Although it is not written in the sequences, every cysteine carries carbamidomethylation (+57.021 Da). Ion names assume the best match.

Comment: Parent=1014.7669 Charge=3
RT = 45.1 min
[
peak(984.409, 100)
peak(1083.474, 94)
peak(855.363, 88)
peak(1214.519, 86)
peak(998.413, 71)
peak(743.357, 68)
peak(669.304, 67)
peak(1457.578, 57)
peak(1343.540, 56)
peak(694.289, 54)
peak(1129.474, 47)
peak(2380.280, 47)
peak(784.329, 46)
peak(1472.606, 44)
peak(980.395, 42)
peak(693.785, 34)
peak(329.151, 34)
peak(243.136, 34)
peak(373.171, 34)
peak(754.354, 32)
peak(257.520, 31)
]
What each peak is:
669.304	y_5
784.329	y_6
855.363	y_7
984.409	y_8
1083.474	y_9
1214.519	y_10
1343.540	y_11
1472.606	y_12
754.354	b_8
998.413	b_10
1129.474	b_11
693.785	b_13++
1457.578	b_14
980.395	b_18++
243.136	internal LE
694.289	b_13++ M+1
Call: EGGRPAADEDMQEALEEMVEADEMYAR [99%]
Molecular formula: C123H192N34O50S3
Calculated monoisotopic mass: 3041.2689 Da
Mass error: +3.3 ppm
Explained intensity: 82%
Backbone bonds with an ion: 13 of 26

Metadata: This sample is of Toxoplasma gondii RH origin. The digest was prepared with trypsin. Spectra were recorded on Q Exactive HF using HCD fragmentation.